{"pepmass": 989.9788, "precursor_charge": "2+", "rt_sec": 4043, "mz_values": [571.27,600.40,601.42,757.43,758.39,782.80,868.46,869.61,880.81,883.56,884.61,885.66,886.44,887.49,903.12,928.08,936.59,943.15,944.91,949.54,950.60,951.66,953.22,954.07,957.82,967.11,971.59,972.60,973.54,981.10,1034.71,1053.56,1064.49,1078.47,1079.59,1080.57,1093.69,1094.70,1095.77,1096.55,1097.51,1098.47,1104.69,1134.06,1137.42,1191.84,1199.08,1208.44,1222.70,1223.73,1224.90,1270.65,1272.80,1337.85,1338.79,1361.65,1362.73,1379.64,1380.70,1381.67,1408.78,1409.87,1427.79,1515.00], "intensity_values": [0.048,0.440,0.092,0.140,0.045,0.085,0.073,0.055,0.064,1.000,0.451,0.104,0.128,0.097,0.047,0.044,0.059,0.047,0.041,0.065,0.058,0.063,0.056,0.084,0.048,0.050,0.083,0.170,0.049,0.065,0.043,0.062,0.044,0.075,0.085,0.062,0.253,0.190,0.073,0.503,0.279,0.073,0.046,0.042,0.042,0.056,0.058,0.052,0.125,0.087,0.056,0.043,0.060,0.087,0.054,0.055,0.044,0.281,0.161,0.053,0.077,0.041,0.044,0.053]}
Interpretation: SPEQEADEPIPWPSIQR
Posterior probability: 90%
Mods: none
Molecular formula: C87H131N23O30
Matched intensity: 68%
Backbone bonds with an ion: 6 of 16
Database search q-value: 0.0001
Species: Rattus norvegicus
Order not fixed by the main ion series: S1-E5, P9-I10, P11-W12, P13-R17
Peak annotations:
| m/z | ion |
|---|---|
| 883.56 | y7+ |
| 1096.55 | b10+ |
| 884.61 | y7+ 13C |
| 600.40 | y5+ |
| 1379.64 | b12+ |
| 1097.51 | b10+ 13C |
| 1093.69 | y9+ |
| 1094.70 | y9+ 13C |
| 1380.70 | b12+ 13C |
| 757.43 | b7+ |
| 886.44 | b8+ |
| 1222.70 | y10+ |
| 601.42 | y5+ 13C |
| 1337.85 | y11+ |
| 1223.73 | y10+ 13C |
| 1079.59 | b10-NH3+ |
| 1408.78 | y12+ |
| 1078.47 | b10-H2O+ |
| 868.46 | b8-H2O+ |
| 981.10 | precursor-H2O++ |
| 1080.57 | b10-NH3+ 13C |
| 1361.65 | b12-H2O+ |
| 1338.79 | y11+ 13C |
| 571.27 | b5+ |
| 758.39 | b7+ 13C |
| 1409.87 | y12+ 13C |

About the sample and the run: Taxonomy: Rattus norvegicus. Neonatal rat cardiomyocytes were transfected with pre-miR-132 or a negative control miRNA to study how miR-132 overexpression changes the membrane proteome. The proteomic data support a larger study of antimiR-132 as a heart failure therapy. Proteins were proteolysed with trypsin. Measured on Orbitrap Fusion Lumos. Low-resolution MS/MS; allow 0.5 m/z on fragment masses.